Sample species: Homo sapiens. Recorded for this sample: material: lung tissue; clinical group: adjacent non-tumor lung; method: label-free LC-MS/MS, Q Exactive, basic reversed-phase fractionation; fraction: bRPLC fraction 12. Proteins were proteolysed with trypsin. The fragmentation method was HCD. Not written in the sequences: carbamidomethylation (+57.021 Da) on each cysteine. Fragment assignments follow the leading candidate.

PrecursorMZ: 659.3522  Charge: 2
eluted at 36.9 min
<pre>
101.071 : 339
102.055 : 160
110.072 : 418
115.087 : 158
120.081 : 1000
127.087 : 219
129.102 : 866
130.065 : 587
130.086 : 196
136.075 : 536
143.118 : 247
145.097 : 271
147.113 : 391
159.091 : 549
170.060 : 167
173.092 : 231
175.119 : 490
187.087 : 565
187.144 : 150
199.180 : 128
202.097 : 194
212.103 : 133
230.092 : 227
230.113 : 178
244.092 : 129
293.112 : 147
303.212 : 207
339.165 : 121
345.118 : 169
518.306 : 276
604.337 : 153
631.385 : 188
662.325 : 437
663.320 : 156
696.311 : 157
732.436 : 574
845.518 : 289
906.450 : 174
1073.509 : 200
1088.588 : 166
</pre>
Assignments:
ion	m/z
y1	147.11
y2	303.21
y4	518.31
y5	631.39
y6	732.44
y7	845.52
y9	1088.59
b1	230.09
b2	345.12
y1-H2O	129.10
y1-NH3	130.09
a1	202.10
immonium Q	101.07
immonium W	159.09
Call: (+43.01)-WDQLTLSQRK, probability 0.99
PTMs: carbamylation on the N-terminus; Error: +4.7 ppm; Intensity explained: 39%; Protein match: Metalloproteinase inhibitor 3 (TIMP3, P35625); Precursor neutral mass: 1316.690 Da; Order not fixed by the main ion series: S7-Q8